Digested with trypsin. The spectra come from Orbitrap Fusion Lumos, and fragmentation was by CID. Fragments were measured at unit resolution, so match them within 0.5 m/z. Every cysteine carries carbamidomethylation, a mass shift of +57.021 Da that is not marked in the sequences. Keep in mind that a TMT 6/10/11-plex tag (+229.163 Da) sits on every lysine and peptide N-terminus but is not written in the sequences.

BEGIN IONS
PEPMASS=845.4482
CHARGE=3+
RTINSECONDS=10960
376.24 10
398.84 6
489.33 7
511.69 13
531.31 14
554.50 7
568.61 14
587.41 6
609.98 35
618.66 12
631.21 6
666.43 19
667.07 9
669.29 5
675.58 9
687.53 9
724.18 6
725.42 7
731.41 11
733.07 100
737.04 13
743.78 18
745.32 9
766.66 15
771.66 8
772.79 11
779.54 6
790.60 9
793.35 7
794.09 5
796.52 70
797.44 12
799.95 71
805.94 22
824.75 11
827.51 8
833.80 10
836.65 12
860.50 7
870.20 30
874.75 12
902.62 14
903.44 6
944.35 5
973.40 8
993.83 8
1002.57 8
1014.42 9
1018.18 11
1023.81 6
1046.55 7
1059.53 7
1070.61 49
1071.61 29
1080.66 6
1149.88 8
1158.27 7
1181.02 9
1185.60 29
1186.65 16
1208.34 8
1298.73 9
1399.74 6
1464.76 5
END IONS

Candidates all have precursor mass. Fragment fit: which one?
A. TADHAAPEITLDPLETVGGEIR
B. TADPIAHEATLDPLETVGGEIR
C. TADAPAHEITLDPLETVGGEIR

Chosen: A (TADHAAPEITLDPLETVGGEIR).

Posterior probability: 0.99
Interpreted peaks:
mz,ion
398.84,b6++
489.33,a3+
511.69,b8++
531.31,y5+
568.61,b9++
609.98,b10-H2O++
666.43,b11-H2O++
675.58,b11++
725.42,b5+
731.41,y7+
733.07,b12++
796.52,b6+
797.44,b6+ isotope
860.50,y8+
870.20,y16++
902.62,b15++
993.83,b17-H2O++
1002.57,b17++
1059.53,b19++
1070.61,y10+
1071.61,y10+ isotope
1181.02,b21++
1185.60,y11+
1186.65,y11+ isotope
1298.73,y12+
1399.74,y13+
1464.76,b12+